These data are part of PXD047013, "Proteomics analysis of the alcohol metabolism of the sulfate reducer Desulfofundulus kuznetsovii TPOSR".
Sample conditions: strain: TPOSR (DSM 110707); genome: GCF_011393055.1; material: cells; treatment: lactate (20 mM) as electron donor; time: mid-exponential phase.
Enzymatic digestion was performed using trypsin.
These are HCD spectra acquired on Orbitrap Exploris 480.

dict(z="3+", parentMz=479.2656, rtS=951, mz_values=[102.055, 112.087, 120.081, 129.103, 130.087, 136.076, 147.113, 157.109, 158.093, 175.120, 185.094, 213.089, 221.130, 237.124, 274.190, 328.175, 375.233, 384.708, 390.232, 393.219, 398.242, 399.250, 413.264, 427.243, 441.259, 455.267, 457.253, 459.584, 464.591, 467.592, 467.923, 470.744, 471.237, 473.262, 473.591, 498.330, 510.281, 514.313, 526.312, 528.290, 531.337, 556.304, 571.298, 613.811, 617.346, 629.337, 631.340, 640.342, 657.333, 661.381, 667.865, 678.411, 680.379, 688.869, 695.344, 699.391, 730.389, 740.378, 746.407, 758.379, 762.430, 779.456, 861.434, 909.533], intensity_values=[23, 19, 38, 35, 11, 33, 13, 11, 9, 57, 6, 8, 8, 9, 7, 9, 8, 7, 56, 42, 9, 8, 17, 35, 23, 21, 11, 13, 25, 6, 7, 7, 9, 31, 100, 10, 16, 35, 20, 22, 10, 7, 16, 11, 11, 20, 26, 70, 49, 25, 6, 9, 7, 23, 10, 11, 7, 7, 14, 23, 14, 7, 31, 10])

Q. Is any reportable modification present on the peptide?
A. No, nothing to report.

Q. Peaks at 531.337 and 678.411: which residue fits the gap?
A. Gap: 147.074 | Match: phenylalanine (F) | Residue mass: 147.068

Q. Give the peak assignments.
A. y1 175.120 | y4 531.337 | y5 678.411 | y6 779.456 | y6++ 390.232 | y12++ 640.342 | b4 328.175 | b5 441.259 | b5++ 221.130 | b6 528.290 | b7 657.333 | b8 758.379 | b12++ 631.340 | y1-H2O 157.109 | y1-NH3 158.093 | y3-NH3 413.264 | y4-NH3 514.313 | y5-NH3 661.381 | y6-NH3 762.430 | b6-H2O 510.281 | b8-H2O 740.378 | a7 629.337 | a8 730.389 | precursor-H2O+++ 473.262 | precursor-NH3+++ 473.591 | imm(E) 102.055 | imm(R-NH3) 112.087 | imm(F) 120.081

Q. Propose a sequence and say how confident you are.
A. RGGGLSETFTVRR
Reliability: 99%
Probable second peptide in the scan: RVNGVYDSDPLKNPNAR/4 at m/z 479.50, with b4 427.243 | y4 457.253 | b5 526.312 | y5 571.298 | y6 699.391 | y8 909.533